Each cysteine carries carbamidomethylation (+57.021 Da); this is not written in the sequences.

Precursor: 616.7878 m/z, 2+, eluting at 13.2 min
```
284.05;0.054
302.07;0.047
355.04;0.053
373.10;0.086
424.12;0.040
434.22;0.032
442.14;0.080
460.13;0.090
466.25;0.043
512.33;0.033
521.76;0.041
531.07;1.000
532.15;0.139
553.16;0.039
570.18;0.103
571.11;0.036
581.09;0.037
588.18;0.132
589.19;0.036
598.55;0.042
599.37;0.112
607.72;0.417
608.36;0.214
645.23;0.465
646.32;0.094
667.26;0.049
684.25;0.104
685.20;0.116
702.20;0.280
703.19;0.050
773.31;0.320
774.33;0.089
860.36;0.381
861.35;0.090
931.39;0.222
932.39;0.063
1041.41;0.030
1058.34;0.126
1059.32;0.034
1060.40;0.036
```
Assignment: ATEASQNPCVR
Certainty: secure, 99%
PTMs: only the fixed ones | Calculated monoisotopic mass: 1231.5615 Da | Mass error: -0.4 ppm | Explained intensity: 89% | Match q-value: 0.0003 | Observed mass: 1231.561 Da
Annotation: y4 at 531.07 | y5 at 645.23 | precursor-18^2 at 607.72 | y7 at 860.36 | y6 at 773.31 | b7 at 702.20 | y8 at 931.39 | y4 M+1 at 532.15 | b6 at 588.18 | b10 at 1058.34 | b7-17 at 685.20 | b7-18 at 684.25 | b6-18 at 570.18 | y5 M+1 at 646.32 | y7 M+1 at 861.35 | b5 at 460.13 | y6 M+1 at 774.33 | b4 at 373.10 | b5-18 at 442.14 | y8 M+1 at 932.39 | b3-18 at 284.05 | b4-18 at 355.04 | b7 M+1 at 703.19 | b3 at 302.07 | y8^2 at 466.25 | y9-18^2 at 521.76 | y9 at 1060.40 | b6 M+1 at 589.19 | b10 M+1 at 1059.32 | y3 at 434.22 | b10-17 at 1041.41

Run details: Sample conditions: run type: standard; material: synthetic tryptic peptide pool. Fragmentation was carried out by CID, with Orbitrap Fusion ETD as the instrument. Fragments were measured at unit resolution, so match them within 0.5 m/z. Material: synthetic peptides.